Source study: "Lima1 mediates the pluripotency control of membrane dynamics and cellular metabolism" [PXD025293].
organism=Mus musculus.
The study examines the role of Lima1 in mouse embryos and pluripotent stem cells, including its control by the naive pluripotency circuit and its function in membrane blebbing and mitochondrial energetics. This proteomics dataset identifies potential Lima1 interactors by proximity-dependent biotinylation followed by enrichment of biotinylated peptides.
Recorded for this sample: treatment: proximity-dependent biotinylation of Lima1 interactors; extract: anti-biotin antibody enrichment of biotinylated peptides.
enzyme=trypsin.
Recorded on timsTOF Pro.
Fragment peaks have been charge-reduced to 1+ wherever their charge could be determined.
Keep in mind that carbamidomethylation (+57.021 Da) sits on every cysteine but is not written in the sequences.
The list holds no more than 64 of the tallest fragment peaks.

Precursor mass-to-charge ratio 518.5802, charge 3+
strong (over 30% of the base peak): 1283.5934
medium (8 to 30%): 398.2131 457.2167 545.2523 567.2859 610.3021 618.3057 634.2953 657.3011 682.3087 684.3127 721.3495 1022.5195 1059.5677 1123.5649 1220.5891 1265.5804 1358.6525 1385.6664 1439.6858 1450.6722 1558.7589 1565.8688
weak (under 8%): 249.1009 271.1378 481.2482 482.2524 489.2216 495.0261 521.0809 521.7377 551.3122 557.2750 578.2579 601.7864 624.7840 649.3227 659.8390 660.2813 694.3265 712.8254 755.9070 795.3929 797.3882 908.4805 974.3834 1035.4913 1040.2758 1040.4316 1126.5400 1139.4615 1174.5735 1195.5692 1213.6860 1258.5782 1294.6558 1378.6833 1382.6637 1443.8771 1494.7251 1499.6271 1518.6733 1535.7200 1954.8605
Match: NGVCTNIIHM[Oxidation]HNK [0.99]
Mods: oxidation on M10; Calculated monoisotopic mass: 1552.7239 Da; Mass error: -3.3 ppm; Explained intensity: 43%; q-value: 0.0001; Protein match: ATP-binding cassette sub-family F member 2 (Abcf2, Q99LE6); Protein positions: 294-306; Species: Mus musculus; Precursor neutral mass: 1552.719 Da; Termini: one end was not made by the enzyme; Residues whose order the peaks leave open: H11-K13
Peak identities:
m/z 271.1378: b3
m/z 398.2131: y3
m/z 481.2482: y4-CH4SO
m/z 545.2523: y4
m/z 618.3057: y5-CH4SO
m/z 682.3087: y5
m/z 795.3929: y6
m/z 908.4805: y7
m/z 1022.5195: y8
m/z 1059.5677: y9-CH4SO
m/z 1123.5649: y9
m/z 1265.5804: y10-H2O
m/z 1283.5934: y10
m/z 1382.6637: y11
m/z 1439.6858: y12